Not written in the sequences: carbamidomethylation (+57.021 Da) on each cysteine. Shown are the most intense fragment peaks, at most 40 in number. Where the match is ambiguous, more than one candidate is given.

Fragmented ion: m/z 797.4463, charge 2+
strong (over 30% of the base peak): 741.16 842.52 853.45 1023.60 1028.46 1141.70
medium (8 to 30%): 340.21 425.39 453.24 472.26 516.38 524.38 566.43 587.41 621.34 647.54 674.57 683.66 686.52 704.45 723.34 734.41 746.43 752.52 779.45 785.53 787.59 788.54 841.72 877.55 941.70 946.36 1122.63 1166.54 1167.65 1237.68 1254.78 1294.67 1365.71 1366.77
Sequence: IPELLSVGVVDSMTK[Label:13C(6)] 99%
Monoisotopic mass: 1592.8791 Da
Precursor mass error: -0.6 ppm
Neutral mass: 1592.878 Da
Explained peaks: y4 at 472.26; y5 +D at 587.41; y6 +V at 686.52; y7 +V at 785.53; y8 +G at 842.52; y9 +V at 941.70; y10 +S at 1028.46; y11 +L at 1141.70; y12 +L at 1254.78; y14²⁺ +PE at 741.16; b3 +IPE at 340.21; b4 +L at 453.24; b5 +L at 566.43; b7 +SV at 752.52; b11 at 1122.63; y12-NH3 at 1237.68; y13-H2O at 1365.71; b7-H2O at 734.41; a4 at 425.39; parent-H2O²⁺ at 788.54; y13-H2O iso1 at 1366.77

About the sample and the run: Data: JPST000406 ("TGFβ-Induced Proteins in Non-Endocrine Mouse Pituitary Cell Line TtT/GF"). The origin of the sample is Mus musculus. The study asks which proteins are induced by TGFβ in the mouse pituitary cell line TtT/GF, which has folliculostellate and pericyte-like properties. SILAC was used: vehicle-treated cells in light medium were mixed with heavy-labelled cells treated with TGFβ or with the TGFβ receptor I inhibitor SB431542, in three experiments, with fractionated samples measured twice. Conditions of this sample: strain: TtT/GF; material: cultured cells; silac mix: vehicle (light) and SB431542 TGFβ receptor I inhibitor (heavy); fraction: fraction 4. Digest: trypsin. The instrument was LTQ Orbitrap. Expect fragment mass errors of up to 0.5 m/z.